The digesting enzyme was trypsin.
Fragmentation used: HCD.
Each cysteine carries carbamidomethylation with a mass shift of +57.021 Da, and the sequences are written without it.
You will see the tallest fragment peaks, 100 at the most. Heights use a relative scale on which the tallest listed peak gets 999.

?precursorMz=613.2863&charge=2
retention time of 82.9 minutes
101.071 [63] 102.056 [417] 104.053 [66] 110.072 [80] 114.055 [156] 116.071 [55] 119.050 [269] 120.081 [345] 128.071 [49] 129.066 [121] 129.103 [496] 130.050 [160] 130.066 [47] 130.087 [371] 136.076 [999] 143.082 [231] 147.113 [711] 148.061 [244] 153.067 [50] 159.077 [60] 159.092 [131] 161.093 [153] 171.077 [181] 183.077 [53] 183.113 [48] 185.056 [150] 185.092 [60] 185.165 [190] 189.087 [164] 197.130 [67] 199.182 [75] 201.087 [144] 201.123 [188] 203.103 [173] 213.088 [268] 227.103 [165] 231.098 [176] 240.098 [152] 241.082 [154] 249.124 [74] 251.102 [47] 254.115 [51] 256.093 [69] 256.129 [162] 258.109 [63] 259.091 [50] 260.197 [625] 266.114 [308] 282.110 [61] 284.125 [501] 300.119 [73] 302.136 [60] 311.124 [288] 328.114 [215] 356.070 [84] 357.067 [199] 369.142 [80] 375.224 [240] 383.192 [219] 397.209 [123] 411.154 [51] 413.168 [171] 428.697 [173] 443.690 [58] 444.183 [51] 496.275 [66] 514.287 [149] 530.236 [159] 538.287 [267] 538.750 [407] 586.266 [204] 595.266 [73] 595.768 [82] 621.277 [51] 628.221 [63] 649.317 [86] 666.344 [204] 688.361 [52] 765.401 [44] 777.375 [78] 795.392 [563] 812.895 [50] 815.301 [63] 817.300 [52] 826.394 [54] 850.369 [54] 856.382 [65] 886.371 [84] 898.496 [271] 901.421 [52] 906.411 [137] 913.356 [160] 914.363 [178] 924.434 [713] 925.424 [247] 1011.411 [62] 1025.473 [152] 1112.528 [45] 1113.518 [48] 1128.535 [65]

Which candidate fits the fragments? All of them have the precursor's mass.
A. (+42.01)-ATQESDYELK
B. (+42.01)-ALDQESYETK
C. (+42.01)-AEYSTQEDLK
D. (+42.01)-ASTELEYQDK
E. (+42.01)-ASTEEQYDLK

(E)
Compare the matched b and y ions: 4 for A, 3 for B, 5 for C, 8 for D and 12 for E.

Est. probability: 0.99
Peak identities: 101.071: imm Q; 102.056: imm E; 114.055: b1; 129.103: y1-H2O; 130.087: y1-NH3; 136.076: imm Y; 147.113: y1; 183.077: b2-H2O; 201.087: b2; 260.197: y2; 284.125: b3-H2O; 302.136: b3; 375.224: y3; 413.168: b4-H2O; 538.287: y4; 649.317: y5-NH3; 666.344: y5; 777.375: y6-H2O; 795.392: y6; 906.411: y7-H2O; 924.434: y7; 1025.473: y8; 1112.528: y9